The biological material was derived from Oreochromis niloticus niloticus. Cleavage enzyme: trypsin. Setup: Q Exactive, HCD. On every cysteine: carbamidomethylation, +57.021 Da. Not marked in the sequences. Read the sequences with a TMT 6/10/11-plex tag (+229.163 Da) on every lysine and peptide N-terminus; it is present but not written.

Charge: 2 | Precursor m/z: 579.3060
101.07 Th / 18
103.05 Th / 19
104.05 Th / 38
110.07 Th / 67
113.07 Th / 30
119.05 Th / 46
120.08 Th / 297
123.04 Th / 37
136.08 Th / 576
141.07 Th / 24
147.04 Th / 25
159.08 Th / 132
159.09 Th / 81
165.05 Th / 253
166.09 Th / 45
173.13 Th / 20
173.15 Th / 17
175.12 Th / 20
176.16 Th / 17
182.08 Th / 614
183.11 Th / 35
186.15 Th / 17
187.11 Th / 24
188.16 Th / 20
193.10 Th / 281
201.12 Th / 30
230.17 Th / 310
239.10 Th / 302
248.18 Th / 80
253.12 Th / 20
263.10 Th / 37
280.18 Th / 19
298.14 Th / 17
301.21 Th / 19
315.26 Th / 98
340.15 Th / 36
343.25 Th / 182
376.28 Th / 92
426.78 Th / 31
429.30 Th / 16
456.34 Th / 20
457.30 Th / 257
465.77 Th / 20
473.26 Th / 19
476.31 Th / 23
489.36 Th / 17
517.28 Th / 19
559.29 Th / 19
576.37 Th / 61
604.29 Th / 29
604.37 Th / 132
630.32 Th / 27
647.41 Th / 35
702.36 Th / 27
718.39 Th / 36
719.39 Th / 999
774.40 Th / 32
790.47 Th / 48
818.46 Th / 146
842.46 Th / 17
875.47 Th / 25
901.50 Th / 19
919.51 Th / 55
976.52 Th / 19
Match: INFDVTGY
Conf.: 70%
Not ruled out: LNFDVTGY (25%)
Leucine and isoleucine cannot be told apart here.
Neutral mass: 1156.597 Da
Peaks accounted for (best match):
| m/z | ion |
|---|---|
| 120.08 | imm. F |
| 136.08 | imm. Y |
| 141.07 | int. TG-H2O |
| 159.08 | int. TG |
| 173.13 | int. VT-CO |
| 182.08 | y1 |
| 183.11 | int. VT-H2O |
| 201.12 | int. VT |
| 230.17 | intact tag |
| 239.10 | y2 |
| 263.10 | int. FD |
| 315.26 | a1 |
| 340.15 | y3 |
| 343.25 | b1 |
| 429.30 | a2 |
| 457.30 | b2 |
| 576.37 | a3 |
| 604.37 | b3 |
| 702.36 | b4-NH3 |
| 719.39 | b4 |
| 790.47 | a5 |
| 818.46 | b5 |
| 901.50 | b6-H2O |
| 919.51 | b6 |
| 976.52 | b7 |